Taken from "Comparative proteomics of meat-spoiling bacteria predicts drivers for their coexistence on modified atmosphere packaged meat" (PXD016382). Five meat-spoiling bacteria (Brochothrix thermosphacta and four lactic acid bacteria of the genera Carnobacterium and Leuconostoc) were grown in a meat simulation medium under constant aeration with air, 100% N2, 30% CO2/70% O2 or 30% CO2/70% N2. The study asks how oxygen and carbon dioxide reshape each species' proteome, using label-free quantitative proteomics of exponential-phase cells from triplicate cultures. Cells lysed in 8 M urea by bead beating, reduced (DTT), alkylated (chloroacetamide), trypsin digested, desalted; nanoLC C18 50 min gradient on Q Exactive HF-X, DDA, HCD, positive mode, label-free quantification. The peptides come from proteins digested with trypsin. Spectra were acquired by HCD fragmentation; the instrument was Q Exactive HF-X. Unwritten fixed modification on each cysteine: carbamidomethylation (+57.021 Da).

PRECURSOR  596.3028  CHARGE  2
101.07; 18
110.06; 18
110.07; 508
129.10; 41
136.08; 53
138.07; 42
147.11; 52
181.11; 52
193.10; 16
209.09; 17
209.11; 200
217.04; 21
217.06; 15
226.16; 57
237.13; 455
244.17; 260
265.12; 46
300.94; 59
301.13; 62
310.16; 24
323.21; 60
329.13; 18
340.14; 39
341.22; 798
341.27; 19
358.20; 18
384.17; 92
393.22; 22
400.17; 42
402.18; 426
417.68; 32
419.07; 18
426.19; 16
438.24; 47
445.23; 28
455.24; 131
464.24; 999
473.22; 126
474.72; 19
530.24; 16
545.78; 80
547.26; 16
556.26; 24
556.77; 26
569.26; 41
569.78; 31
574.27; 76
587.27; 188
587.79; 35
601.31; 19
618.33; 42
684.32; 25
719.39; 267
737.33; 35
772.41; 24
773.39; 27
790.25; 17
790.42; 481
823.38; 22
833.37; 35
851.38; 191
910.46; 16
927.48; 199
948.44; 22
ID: TYHATYNPPK
Confidence: 99%
Elemental formula: C55H78N14O16 | Mass error: +16.0 ppm | Intensity explained: 89% | Cleavages seen: 9 of 9 | Protein's organism: Brochothrix thermosphacta
Peak labels:
147.11	y1 +K
244.17	y2 +P
341.22	y3 +P
618.33	y5 +YN
719.39	y6 +T
790.42	y7 +A
927.48	y8 +H
464.24	y8^2
545.78	y9^2 +Y
265.12	b2 +TY
402.18	b3 +H
473.22	b4 +A
574.27	b5 +T
737.33	b6 +Y
851.38	b7 +N
948.44	b8 +P
474.72	b8^2
129.10	y1-18
226.16	y2-18
323.21	y3-18
438.24	y4-17
601.31	y5-17
772.41	y7-18
773.39	y7-17
910.46	y8-17
455.24	y8-18^2
384.17	b3-18
556.26	b5-18
833.37	b7-18
417.68	b7-17^2
237.13	a2
445.23	a4
823.38	a7
587.79	parent-17^2
181.11	int HA-28
209.11	int HA
301.13	int YH
310.16	int HAT
110.07	H immonium
136.08	Y immonium